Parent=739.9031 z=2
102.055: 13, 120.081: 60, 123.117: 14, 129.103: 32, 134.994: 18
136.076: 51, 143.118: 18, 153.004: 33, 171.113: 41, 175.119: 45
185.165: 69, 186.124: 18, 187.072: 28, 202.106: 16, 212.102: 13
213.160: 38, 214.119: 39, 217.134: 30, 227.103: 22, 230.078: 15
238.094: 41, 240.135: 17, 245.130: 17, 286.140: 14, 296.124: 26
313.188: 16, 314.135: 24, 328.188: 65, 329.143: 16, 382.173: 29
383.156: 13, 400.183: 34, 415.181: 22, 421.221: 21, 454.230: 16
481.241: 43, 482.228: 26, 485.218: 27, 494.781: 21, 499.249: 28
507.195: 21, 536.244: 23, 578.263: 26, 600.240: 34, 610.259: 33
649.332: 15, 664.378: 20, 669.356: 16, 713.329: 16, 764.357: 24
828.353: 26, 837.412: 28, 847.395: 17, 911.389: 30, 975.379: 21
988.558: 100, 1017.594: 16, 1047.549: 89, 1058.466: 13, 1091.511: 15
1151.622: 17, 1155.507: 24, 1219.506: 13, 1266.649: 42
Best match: LVDYPNILNYVR
Confidence: high
Not ruled out: none found
Precursor error: -0.9 ppm; Share of listed intensity explained: 26%; Neutral mass: 1477.792 Da; Order not shown by the fragments: L1-V2, P5-I7, L8-V11
Ions assigned:
* 988.558 = y8
* 185.165 = a2
* 328.188 = b3
* 136.076 = Imm-Y
* 175.119 = y1
* 1266.649 = y10
* 213.160 = b2
* 494.781 = y8++
* 664.378 = y5
* 1151.622 = y9
Likely interfering peptide: EGVNVVAVNDPFM(ox)DIDYM(ox)R [z=3] - b2 187.072, b3 286.140, b4 400.183, y3 485.218, b5 499.249, b7 669.356, y5 713.329, y6 828.353, y9 1219.506

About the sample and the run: Taxon: Ectocarpus siliculosus. Digestion was done with trypsin. Instrument = Q Exactive HF-X; fragmentation = HCD.